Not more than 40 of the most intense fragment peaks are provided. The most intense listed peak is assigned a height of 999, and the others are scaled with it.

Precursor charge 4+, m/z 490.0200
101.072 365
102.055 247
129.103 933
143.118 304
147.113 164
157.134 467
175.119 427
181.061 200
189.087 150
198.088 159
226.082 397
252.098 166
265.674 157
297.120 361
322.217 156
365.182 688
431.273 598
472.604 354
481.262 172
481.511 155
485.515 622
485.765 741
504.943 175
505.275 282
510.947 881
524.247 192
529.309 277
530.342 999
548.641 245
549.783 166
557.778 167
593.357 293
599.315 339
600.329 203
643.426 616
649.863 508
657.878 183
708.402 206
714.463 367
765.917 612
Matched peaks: {"530.342": "y4", "510.947": "y13(3+)", "485.765": "p-NH3(4+)", "485.515": "p-H2O(4+)", "643.426": "y5", "765.917": "y13(2+)", "431.273": "y3", "175.119": "y1", "226.082": "b2-NH3", "714.463": "y6", "101.072": "a1", "297.120": "b3-NH3", "472.604": "y12(3+)", "593.357": "y10(2+)", "529.309": "y9(2+)", "102.055": "immonium E", "548.641": "y14(3+)", "708.402": "y12(2+)", "524.247": "b5-H2O", "657.878": "y11(2+)", "265.674": "y4(2+)", "322.217": "y5(2+)"}
Proposed sequence: QNAIDTEKSQQALVQKR, probability 0.90
Elemental formula: C81H141N27O29
Monoisotopic mass: 1956.0389 Da
Intensity explained: 63%
Bonds covered: 11 of 16
From protein: ATP synthase peripheral stalk subunit b, mitochondrial (ATP5PB, P24539)
Position in protein: 147-163
Order not fixed by the main ion series: Q1-A3, S9-Q11, Q15-K16

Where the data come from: Derived from Homo sapiens. Tandem mass spectra were obtained by HCD.